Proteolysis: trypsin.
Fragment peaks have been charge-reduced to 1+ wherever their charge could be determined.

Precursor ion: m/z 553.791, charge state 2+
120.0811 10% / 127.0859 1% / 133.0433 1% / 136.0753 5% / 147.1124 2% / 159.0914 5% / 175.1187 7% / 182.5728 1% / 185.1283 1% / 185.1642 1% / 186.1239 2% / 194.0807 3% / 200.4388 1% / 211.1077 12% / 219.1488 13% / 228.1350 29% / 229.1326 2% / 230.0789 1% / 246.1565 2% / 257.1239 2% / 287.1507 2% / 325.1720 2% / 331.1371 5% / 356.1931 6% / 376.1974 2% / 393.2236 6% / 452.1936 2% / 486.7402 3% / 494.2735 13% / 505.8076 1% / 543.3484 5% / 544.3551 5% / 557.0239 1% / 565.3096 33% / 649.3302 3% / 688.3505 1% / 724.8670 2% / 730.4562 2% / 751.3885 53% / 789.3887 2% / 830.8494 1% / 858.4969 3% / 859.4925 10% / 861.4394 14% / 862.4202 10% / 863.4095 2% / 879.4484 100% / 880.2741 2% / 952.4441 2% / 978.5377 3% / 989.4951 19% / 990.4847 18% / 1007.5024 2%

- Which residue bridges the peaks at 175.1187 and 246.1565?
  Here the gap is 71.0378, a match for alanine (A) with its residue mass of 71.0371.

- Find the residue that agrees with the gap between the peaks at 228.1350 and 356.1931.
  Measured gap 128.0581 versus residue mass 128.0586: a match to glutamine (Q).

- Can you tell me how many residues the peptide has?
  Peptide length = 9 residues.

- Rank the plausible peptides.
  #1 VQQWATFAR: secure

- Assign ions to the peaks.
  879.45 (y7), 751.39 (y6), 565.31 (y5), 228.14 (b2), 989.50 (y8-H2O), 990.48 (y8-NH3), 494.27 (y4), 211.11 (b2-NH3), 120.08 (immonium F), 862.42 (y7-NH3), 175.12 (y1), 356.19 (b3), 393.22 (y3), 159.09 (immonium W), 246.16 (y2), 376.20 (y6^2+), 257.12 (int(QQ)), 1007.50 (y8), 229.13 (y2-NH3)

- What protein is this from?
  39S ribosomal protein L13, mitochondrial (LOC118266050, A0A9R0EI35, Spodoptera frugiperda), residues 7 to 15 (shared; other genes: 2).